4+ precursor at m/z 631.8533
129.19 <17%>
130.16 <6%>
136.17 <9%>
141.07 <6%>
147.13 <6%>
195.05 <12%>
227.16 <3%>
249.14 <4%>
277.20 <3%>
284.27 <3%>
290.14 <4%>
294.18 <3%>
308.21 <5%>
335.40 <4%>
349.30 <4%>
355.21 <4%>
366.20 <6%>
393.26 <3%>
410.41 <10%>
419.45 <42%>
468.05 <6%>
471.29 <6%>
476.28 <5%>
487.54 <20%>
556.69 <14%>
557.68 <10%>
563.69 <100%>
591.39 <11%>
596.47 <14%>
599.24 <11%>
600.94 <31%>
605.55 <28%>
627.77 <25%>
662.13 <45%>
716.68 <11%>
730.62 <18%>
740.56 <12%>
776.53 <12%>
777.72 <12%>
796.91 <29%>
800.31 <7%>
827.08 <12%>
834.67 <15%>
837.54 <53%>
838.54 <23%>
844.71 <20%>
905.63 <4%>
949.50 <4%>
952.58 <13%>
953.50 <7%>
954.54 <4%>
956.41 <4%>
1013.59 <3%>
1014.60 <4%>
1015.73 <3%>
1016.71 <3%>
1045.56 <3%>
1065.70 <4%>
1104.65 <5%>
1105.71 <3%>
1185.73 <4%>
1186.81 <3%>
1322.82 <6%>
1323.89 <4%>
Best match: HGLYLPTRVTAIHIDPATHRQK (99%)
Mods: none
Precursor error: +0.7 ppm
Matched intensity: 68%
Cleavages seen: 12 of 21
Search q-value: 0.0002
Protein match: Fatty acid synthase (FASN, P49327)
Residues whose order the peaks leave open: L5-A11, T18-Q21
Fragment assignments: y1-H2O+ 129.19 | Y immonium 136.17 | y1+ 147.13 | b2+ 195.05 | b3-H2O+ 290.14 | b3+ 308.21 | y5++ 335.40 | y7++ 419.45 | b4+ 471.29 | b13+++ 487.54 | b15+++ 563.69 | b11-H2O++ 596.47 | b11++ 605.55 | parent-H2O++++ 627.77 | b12++ 662.13 | b13++ 730.62 | y6+ 740.56 | y20+++ 777.72 | y21+++ 796.91 | y7+ 837.54 | y7+ 13C 838.54 | b15++ 844.71 | y8+ 952.58 | y8+ 13C 953.50 | y9+ 1065.70 | b12+ 1322.82 | b12+ 13C 1323.89

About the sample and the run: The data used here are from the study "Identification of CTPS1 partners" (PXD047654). Derived from Homo sapiens. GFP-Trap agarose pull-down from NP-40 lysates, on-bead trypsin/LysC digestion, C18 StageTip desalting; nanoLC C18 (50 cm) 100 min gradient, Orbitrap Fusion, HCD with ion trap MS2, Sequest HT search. The sample: strain: HEK293T; material: cells; extract: GFP-Trap immunoprecipitate, on-bead tryptic digest. The proteins had been digested by trypsin. MS instrument: Orbitrap Fusion | fragmentation: HCD. Expect fragment mass errors of up to 0.5 m/z.